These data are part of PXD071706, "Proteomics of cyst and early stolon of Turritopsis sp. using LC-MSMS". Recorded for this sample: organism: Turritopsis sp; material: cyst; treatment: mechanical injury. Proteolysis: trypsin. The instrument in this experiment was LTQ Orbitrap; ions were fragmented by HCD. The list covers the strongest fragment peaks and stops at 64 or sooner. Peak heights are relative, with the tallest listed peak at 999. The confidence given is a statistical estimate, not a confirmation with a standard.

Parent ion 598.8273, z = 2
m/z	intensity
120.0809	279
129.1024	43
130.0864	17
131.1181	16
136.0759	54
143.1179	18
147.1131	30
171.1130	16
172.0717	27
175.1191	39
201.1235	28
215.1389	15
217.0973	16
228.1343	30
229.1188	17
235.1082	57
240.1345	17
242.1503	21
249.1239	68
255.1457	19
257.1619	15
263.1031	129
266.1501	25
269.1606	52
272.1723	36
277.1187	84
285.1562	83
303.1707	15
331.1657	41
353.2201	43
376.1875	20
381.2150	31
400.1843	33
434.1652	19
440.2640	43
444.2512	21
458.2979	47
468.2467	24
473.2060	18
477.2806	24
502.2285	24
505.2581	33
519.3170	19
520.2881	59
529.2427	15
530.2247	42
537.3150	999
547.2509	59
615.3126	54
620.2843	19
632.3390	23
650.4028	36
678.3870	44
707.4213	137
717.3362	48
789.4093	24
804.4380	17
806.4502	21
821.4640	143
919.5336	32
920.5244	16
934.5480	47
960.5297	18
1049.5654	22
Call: FDLNGIPPAPR (confidence 0.99)
Modified residues: none; Elemental formula: C55H85N15O15; Precursor error: +4.2 ppm; Share of listed intensity explained: 71%; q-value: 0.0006; Neutral mass: 1195.640 Da; Order not fixed by the main ion series: P8-A9
Fragment annotation:
120.0809 → imm. F
143.1179 → internal-GI-CO
171.1130 → internal-GI
172.0717 → internal-NG
175.1191 → y1
201.1235 → internal-DL-CO
228.1343 → internal-LN
229.1188 → internal-DL
235.1082 → a2
255.1457 → y2-NH3
263.1031 → b2
266.1501 → internal-PPA
269.1606 → y5++
272.1723 → y2
285.1562 → internal-LNG
376.1875 → b3
400.1843 → internal-DLNG
440.2640 → y4
473.2060 → b4-NH3
520.2881 → y5-NH3
529.2427 → b5-H2O
530.2247 → b5-NH3
537.3150 → y5
547.2509 → b5
650.4028 → y6
707.4213 → y7
804.4380 → y8-NH3
821.4640 → y8
934.5480 → y9
1049.5654 → y10